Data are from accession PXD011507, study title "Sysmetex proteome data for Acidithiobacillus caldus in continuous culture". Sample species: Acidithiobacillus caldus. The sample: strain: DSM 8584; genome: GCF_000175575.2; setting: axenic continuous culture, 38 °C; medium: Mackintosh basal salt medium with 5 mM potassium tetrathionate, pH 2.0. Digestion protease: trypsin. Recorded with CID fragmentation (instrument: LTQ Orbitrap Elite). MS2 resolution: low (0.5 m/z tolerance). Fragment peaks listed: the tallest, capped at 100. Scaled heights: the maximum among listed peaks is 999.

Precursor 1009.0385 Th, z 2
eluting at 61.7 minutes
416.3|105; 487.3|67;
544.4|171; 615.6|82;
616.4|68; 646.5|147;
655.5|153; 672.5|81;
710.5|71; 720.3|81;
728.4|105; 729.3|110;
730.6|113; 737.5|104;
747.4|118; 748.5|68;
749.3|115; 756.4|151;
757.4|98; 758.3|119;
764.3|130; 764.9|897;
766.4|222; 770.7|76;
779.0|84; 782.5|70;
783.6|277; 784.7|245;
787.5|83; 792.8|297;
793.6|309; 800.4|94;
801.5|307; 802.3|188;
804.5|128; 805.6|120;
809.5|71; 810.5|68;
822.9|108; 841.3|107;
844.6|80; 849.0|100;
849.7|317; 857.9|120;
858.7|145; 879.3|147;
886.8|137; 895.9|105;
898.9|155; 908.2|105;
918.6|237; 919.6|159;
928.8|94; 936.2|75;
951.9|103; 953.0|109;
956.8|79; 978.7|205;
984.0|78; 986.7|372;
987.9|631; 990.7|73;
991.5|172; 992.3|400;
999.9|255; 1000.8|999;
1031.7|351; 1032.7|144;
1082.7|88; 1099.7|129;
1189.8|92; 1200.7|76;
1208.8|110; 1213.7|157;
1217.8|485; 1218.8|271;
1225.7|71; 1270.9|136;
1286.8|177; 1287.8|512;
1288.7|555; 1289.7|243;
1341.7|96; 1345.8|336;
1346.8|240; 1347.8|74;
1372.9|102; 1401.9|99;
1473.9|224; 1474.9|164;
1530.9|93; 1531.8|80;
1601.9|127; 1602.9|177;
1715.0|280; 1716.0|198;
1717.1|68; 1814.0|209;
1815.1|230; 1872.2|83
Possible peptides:
1) NFLDRTGNLWQQGALVGK, probability 0.99
Modifications: none | Calculated mass: 2016.0541 Da | Matched intensity: 38% | Bond coverage: 13 of 17 | Source protein: NAD(P)H dehydrogenase (quinone) (BAE27_12155, A0A1E7YKB1) | Protein positions: 90-107 | Organism: Acidithiobacillus caldus
Interpreted peaks:
- y4, 416.3
- y5, 487.3
- y6, 544.4
- y7, 672.5
- y9, 986.7
- y10, 1099.7
- y11, 1213.7
- y12, 1270.9
- b5, 646.5
- b6, 747.4
- b7, 804.5
- b8, 918.6
- b9, 1031.7
- b10, 1217.8
- b11, 1345.8
- b12, 1473.9
- b13, 1530.9
- b14, 1601.9
- b14^2+, 801.5
- b15, 1715.0
- b16, 1814.0
- b17^2+, 936.2
- y7-NH3, 655.5
- y8-H2O, 782.5
- y8-NH3, 783.6
- y10-NH3, 1082.7
- b6-NH3, 730.6
- b7-NH3, 787.5
- b10-NH3, 1200.7
- b6 13C, 748.5
- b8 13C, 919.6
- b9 13C, 1032.7
- b10 13C, 1218.8
- b11 13C, 1346.8
- b12 13C, 1474.9
- b13 13C, 1531.8
- b15 13C, 1716.0
- b16 13C, 1815.1